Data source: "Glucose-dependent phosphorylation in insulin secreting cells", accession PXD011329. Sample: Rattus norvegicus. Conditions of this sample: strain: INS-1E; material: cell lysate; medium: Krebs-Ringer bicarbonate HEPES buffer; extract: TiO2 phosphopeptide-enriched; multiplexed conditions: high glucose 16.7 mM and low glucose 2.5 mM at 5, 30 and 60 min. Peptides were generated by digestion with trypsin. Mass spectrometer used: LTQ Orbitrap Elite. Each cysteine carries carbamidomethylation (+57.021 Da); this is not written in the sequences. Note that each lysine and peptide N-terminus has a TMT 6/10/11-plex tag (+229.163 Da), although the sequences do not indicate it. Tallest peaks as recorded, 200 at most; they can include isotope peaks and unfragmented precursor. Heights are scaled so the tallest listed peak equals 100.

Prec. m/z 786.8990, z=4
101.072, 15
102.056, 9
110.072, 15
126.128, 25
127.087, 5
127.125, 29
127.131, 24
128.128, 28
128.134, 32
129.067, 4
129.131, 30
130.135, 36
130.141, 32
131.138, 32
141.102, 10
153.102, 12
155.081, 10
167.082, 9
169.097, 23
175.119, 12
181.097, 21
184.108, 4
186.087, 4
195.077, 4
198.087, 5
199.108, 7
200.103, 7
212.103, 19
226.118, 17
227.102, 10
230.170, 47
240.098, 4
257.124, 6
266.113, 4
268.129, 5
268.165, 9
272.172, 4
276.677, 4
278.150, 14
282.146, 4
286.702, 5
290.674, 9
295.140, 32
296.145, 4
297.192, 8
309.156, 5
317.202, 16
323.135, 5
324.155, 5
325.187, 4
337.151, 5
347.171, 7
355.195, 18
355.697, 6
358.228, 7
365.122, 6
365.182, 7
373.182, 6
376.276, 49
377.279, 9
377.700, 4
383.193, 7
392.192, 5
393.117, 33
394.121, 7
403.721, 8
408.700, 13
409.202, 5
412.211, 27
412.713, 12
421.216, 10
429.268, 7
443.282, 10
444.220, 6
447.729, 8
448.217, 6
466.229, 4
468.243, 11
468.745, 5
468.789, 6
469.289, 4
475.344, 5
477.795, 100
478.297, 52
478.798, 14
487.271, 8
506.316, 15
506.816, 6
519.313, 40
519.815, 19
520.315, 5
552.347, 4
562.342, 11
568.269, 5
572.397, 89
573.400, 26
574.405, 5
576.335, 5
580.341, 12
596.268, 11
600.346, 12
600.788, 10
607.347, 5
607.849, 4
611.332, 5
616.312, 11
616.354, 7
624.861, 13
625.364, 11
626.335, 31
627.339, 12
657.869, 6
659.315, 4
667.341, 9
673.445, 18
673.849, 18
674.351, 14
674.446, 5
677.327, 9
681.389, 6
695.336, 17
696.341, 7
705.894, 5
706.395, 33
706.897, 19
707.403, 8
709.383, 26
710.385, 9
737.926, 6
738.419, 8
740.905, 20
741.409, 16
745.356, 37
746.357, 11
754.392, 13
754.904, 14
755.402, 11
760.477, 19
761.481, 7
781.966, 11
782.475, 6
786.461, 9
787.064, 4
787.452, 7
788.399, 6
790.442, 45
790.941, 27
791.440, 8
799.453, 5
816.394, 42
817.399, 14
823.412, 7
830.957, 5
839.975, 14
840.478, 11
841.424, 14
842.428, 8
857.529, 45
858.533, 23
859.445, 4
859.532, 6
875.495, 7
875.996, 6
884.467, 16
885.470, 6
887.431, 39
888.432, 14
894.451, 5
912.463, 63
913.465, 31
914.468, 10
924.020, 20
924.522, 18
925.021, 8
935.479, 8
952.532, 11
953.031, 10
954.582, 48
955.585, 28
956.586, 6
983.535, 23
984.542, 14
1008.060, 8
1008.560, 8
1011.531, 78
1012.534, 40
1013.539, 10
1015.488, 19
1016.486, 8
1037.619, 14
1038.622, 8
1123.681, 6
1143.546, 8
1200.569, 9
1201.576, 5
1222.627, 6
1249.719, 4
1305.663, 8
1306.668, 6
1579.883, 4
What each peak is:
mz,ion
376.276,y1 +K
506.316,y4^2 +YKD
607.347,y6^2 +SD
657.869,y7^2 +T
706.395,y8^2 +P
358.228,b1 +Q
487.271,b2 +E
616.312,b3 +E
745.356,b4 +E
816.394,b5 +A
887.431,b6 +A
1015.488,b7 +Q
1143.546,b8 +Q
1200.569,b9 +G
740.905,y9-H3PO4^2
1579.883,y10-H3PO4
790.442,y10-H3PO4^2
839.975,y11-H3PO4^2
875.495,y12-H3PO4^2
924.020,y13-H3PO4^2
952.532,y14-H3PO4^2
788.399,a5
226.118,internal-GPA
268.165,internal-PAV
325.187,internal-GPAV
101.072,imm(Q)
102.056,imm(E)
230.170,cleaved tag
126.128,reporter ion
127.125,reporter ion
127.131,reporter ion
128.128,reporter ion
128.134,reporter ion
129.131,reporter ion
130.135,reporter ion
130.141,reporter ion
131.138,reporter ion
377.279,y1 13C
506.816,y4^2 13C
607.849,y6^2 13C
706.897,y8^2 13C
707.403,y8^2 13C2
741.409,y9-H3PO4^2 13C
746.357,b4 13C
790.941,y10-H3PO4^2 13C
791.440,y10-H3PO4^2 13C2
817.399,b5 13C
840.478,y11-H3PO4^2 13C
875.996,y12-H3PO4^2 13C
888.432,b6 13C
924.522,y13-H3PO4^2 13C
925.021,y13-H3PO4^2 13C2
953.031,y14-H3PO4^2 13C
1016.486,b7 13C
1201.576,b9 13C
Assignment: QEEEAAQQGPAVVS[+79.9663]PTSDYKDK
Reliability: very strong, 99%
Modifications: phosphorylation on S14
Formula: C124[13C]12H218N30[15N]3O49P
Mass error: +1.2 ppm
Share of listed intensity explained: 34%
Backbone bonds with an ion: 14 of 21
From protein: Sperm-associated antigen 7 (Spag7, A6HG90)
Neutral mass: 3143.567 Da